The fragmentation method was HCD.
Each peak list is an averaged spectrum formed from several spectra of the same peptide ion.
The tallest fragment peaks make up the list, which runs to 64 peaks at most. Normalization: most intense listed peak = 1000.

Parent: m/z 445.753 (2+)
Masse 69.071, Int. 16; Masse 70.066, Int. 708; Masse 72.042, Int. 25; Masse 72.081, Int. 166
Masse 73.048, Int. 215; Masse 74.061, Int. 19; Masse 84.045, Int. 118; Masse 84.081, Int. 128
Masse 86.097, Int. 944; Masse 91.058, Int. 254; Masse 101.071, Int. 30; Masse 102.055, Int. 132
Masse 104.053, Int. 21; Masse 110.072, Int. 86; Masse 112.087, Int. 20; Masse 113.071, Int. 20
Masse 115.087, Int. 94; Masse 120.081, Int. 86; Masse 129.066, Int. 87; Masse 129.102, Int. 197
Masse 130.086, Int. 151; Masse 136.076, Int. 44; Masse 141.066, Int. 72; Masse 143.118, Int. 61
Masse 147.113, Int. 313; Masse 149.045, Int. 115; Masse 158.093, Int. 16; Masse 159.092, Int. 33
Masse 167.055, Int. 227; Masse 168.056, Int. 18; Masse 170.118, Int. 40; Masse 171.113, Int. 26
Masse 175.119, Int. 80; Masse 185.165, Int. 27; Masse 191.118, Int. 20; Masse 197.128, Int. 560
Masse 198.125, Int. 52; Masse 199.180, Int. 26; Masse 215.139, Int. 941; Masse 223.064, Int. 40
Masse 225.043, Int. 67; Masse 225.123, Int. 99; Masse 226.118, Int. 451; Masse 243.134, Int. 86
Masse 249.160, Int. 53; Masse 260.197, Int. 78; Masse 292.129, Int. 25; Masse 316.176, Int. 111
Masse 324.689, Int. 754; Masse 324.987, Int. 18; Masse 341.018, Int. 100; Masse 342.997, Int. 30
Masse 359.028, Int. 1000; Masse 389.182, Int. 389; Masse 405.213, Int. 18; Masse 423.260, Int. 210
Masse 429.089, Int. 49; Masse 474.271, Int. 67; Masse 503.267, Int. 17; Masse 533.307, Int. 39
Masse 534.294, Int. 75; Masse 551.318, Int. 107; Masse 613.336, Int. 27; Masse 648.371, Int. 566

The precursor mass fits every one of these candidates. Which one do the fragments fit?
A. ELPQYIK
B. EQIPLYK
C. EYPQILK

A, peptide ELPQYIK. Ion types: b and y; matched: 7 for A, 2 for B and 2 for C.

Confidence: confident
Annotated peaks:
  147.113 y1
  260.197 y2
  423.260 y3
  551.318 y4
  648.371 y5
  324.689 y5^2
  243.134 b2
  129.102 y1-H2O
  130.086 y1-NH3
  533.307 y4-H2O
  534.294 y4-NH3
  316.176 y5-NH3^2
  225.123 b2-H2O
  102.055 a1
  215.139 a2
  198.125 int(PQ-CO)
  226.118 int(PQ)
  292.129 int(QY)
  389.182 int(PQY)
  405.213 int(QYI)
  70.066 imm. P
  84.045 imm. E-H2O
  84.081 imm. K-NH3
  86.097 imm. L/I
  101.071 imm. Q
  136.076 imm. Y